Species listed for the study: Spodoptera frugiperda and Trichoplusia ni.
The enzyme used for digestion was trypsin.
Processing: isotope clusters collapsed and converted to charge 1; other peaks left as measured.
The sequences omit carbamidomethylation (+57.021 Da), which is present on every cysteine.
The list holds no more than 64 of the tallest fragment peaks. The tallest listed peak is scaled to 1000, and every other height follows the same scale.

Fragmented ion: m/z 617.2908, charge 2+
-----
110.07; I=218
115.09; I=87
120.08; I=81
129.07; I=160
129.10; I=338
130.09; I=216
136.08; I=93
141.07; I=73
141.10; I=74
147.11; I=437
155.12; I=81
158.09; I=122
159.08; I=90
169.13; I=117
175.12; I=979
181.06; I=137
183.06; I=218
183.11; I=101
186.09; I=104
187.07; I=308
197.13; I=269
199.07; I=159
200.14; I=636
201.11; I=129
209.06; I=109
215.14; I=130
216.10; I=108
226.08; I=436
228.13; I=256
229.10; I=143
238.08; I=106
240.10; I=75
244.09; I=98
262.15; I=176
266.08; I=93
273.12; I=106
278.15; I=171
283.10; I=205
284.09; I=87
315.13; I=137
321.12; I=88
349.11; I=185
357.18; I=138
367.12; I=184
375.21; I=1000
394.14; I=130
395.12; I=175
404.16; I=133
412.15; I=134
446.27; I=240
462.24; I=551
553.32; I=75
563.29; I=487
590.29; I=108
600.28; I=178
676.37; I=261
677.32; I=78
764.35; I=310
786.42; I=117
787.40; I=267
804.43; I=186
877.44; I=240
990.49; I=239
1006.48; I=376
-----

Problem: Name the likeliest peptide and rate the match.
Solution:
1. ENGEQLTSPMK 0.99

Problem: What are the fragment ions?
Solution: [(129.10, "y_1-H2O"), (130.09, "y_1-NH3"), (147.11, "y_1"), (216.10, "a_2"), (226.08, "b_2-H2O"), (244.09, "b_2"), (273.12, "a_3"), (278.15, "y_2"), (283.10, "b_3-H2O"), (284.09, "b_3-NH3"), (315.13, "internal GEQ"), (375.21, "y_3"), (412.15, "b_4-H2O"), (462.24, "y_4"), (563.29, "y_5"), (676.37, "y_6"), (786.42, "y_7-H2O"), (787.40, "y_7-NH3"), (804.43, "y_7"), (990.49, "y_9")]